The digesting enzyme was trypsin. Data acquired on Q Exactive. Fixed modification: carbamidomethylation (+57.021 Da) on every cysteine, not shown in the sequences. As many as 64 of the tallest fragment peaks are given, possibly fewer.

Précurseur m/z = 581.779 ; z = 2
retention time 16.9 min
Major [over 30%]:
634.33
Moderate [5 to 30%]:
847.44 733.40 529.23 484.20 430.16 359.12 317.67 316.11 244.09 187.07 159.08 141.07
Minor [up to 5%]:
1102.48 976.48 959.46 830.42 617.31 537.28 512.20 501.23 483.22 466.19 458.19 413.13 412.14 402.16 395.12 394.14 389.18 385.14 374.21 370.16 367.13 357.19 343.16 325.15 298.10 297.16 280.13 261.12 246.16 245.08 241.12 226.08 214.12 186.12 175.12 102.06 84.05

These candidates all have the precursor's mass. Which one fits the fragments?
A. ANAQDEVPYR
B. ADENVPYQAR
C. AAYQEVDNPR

B, which is ADENVPYQAR.

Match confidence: almost certain, 99%
Peak annotations: 175.12 y(1) | 246.16 y(2) | 374.21 y(3) | 537.28 y(4) | 634.33 y(5) | 317.67 y(5)++ | 733.40 y(6) | 847.44 y(7) | 976.48 y(8) | 187.07 b(2) | 316.11 b(3) | 430.16 b(4) | 529.23 b(5) | 357.19 y(3)-NH3 | 617.31 y(5)-NH3 | 830.42 y(7)-NH3 | 959.46 y(8)-NH3 | 298.10 b(3)-H2O | 412.14 b(4)-H2O | 413.13 b(4)-NH3 | 512.20 b(5)-NH3 | 159.08 a(2) | 402.16 a(4) | 501.23 a(5) | 186.12 internal NV-CO | 214.12 internal NV | 226.08 internal EN-H2O | 244.09 internal EN | 245.08 internal DE | 261.12 internal PY | 325.15 internal ENV-H2O | 343.16 internal ENV | 359.12 internal DEN | 389.18 internal PYQ | 458.19 internal DENV | 84.05 immonium E-H2O | 102.06 immonium E